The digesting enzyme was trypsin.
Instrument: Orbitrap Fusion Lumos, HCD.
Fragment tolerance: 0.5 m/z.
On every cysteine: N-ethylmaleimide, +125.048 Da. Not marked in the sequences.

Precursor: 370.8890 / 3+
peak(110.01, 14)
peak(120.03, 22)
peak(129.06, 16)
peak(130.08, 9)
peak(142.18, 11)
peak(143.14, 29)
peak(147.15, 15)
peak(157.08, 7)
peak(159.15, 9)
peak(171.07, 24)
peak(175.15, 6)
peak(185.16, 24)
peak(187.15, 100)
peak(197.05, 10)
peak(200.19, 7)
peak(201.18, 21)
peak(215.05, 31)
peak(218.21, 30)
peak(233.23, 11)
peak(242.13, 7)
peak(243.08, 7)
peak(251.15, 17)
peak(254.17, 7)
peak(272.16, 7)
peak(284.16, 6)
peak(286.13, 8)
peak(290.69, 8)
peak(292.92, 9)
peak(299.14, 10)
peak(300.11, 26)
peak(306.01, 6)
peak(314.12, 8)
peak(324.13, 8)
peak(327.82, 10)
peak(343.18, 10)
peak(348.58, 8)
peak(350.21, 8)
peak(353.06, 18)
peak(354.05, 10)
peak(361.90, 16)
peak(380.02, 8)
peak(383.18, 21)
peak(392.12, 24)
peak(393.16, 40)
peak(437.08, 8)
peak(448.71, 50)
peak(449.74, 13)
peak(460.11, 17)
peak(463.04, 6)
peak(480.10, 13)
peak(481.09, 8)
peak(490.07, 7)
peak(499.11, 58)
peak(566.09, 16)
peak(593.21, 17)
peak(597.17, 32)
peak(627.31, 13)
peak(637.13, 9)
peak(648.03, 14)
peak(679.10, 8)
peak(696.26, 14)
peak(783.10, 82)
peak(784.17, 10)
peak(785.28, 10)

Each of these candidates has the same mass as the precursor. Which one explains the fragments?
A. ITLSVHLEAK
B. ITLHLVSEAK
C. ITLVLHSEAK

It's A: ITLSVHLEAK. Count the b and y ions that match: 15 for A, 12 for B and 12 for C.

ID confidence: 99%
Assignments: immonium H at 110.01, a2 at 187.15, b2-H2O at 197.05, b2 at 215.05, y5++ at 299.14, a3 at 300.11, y6++ at 348.58, y7-H2O++ or b7++ at 383.18, y7++ at 392.12, y8++ at 448.71, y4 at 460.11, y9++ at 499.11, y5 at 597.17, y6 at 696.26